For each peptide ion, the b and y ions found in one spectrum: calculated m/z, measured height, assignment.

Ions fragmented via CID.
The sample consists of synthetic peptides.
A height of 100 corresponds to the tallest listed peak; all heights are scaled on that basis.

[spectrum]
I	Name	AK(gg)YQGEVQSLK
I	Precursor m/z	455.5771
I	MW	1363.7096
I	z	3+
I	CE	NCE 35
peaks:
[147.113,3] "y1";
[238.147,3] "y4++";
[239.126,2] "b3++";
[260.197,5] "y2";
[287.682,24] "y5++";
[303.156,16] "b4++";
[314.182,17] "b2";
[331.666,9] "b5++";
[347.229,25] "y3";
[352.203,4] "y6++";
[380.714,12] "y7++";
[396.188,55] "b6++";
[445.722,37] "b7++";
[475.287,54] "y4";
[477.246,8] "b3";
[509.751,18] "b8++";
[526.275,19] "y9++";
[553.267,6] "b9++";
[574.356,100] "y5";
[605.304,15] "b4";
[609.809,9] "b10++";
[647.344,3] "y10++";
[662.326,6] "b5";
[703.398,14] "y6";
[760.420,21] "y7";
[791.368,16] "b6";
[888.479,2] "y8";
[890.437,2] "b7"

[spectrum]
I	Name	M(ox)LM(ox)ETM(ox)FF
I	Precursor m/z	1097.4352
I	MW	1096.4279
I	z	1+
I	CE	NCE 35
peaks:
[408.162,10] "b3";
[460.190,3] "y3";
[537.205,16] "b4";
[561.238,6] "y4";
[638.252,24] "b5";
[690.280,5] "y5";
[785.288,48] "b6";
[837.316,27] "y6";
[932.356,100] "b7";
[950.400,2] "y7"

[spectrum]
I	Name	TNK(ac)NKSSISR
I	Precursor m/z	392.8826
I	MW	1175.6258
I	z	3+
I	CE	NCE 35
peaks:
[175.119,4] "y1";
[188.121,3] "y3++";
[216.098,11] "b2";
[231.637,5] "y4++";
[262.151,17] "y2";
[275.153,4] "y5++";
[314.674,19] "b5++";
[339.201,3] "y6++";
[358.190,18] "b6++";
[375.235,61] "y3";
[386.203,65] "b3";
[396.222,3] "y7++";
[401.706,2] "b7++";
[458.248,4] "b8++";
[462.267,33] "y4";
[481.275,100] "y8++";
[500.246,5] "b4";
[501.764,3] "b9++";
[538.296,35] "y9++";
[549.299,21] "y5";
[628.341,3] "b5"

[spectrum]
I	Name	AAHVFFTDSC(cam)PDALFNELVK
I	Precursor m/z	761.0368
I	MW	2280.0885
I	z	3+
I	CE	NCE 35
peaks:
[246.181,4] "y2";
[280.140,2] "b3";
[359.265,4] "y3";
[379.209,3] "b4";
[387.700,2] "b7++";
[431.755,2] "y7++";
[445.214,5] "b8++";
[467.274,2] "y8++";
[488.308,18] "y4";
[488.730,10] "b9++";
[524.787,2] "y9++";
[526.277,7] "b5";
[568.745,34] "b10++";
[573.314,100] "y10++";
[602.351,28] "y5";
[617.271,7] "b11++";
[653.329,23] "y11++";
[673.346,13] "b6";
[674.785,10] "b12++";
[696.845,11] "y12++";
[710.304,43] "b13++";
[749.419,97] "y6";
[754.359,1] "y13++";
[766.846,2] "b14++";
[774.393,6] "b7";
[804.882,4] "y14++";
[840.380,15] "b15++";
[862.503,38] "y7";
[878.417,6] "y15++";
[889.420,16] "b8";
[897.401,6] "b16++";
[933.540,18] "y8";
[951.951,3] "y16++";
[961.923,5] "b17++";
[976.452,13] "b9";
[1001.485,2] "y17++";
[1018.465,23] "b18++";
[1048.567,7] "y9";
[1067.999,48] "b19++";
[1070.014,1] "y18++";
[1136.483,44] "b10";
[1145.620,85] "y10";
[1305.651,1] "y11"